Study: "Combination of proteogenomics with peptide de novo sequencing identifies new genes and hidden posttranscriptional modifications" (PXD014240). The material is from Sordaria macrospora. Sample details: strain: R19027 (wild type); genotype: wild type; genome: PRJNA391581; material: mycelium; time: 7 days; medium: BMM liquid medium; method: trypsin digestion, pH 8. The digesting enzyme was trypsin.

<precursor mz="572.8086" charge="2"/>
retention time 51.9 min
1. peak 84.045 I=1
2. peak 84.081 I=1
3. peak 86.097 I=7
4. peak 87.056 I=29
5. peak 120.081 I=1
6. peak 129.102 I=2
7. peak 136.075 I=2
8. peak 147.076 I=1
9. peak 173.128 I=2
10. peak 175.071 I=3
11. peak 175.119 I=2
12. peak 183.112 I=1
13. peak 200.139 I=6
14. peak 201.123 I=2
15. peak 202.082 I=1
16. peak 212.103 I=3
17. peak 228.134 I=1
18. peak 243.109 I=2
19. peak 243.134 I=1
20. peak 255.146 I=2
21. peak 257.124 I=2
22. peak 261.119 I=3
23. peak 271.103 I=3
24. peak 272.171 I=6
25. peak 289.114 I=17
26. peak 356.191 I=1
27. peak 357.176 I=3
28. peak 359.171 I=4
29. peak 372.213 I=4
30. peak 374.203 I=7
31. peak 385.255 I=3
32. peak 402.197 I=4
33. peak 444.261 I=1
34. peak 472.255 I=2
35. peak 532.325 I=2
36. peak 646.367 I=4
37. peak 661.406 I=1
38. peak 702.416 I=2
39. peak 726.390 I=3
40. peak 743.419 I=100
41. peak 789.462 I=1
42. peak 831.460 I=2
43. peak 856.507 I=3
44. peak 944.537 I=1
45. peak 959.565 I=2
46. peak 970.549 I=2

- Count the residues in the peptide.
  10 residues in total.

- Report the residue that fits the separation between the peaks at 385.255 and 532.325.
  Delta = 147.070; match: phenylalanine (F) (residue mass 147.068).

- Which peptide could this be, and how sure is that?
    SSNIPNFLPR - confident, 99%

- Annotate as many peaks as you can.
  86.097 -> Imm-L/I | 87.056 -> Imm-N | 120.081 -> Imm-F | 147.076 -> a2 | 175.071 -> b2 | 175.119 -> y1 | 200.139 -> int. NI-CO | 202.082 -> int. SN | 212.103 -> int. PN | 228.134 -> int. NI | 255.146 -> y2-NH3 | 261.119 -> a3 | 271.103 -> b3-H2O | 272.171 -> y2 | 289.114 -> b3 | 359.171 -> int. PNF | 372.213 -> y6 2+ | 374.203 -> a4 | 385.255 -> y3 | 402.197 -> b4 | 472.255 -> int. IPNF | 532.325 -> y4 | 646.367 -> y5 | 726.390 -> y6-NH3 | 743.419 -> y6 | 856.507 -> y7 | 970.549 -> y8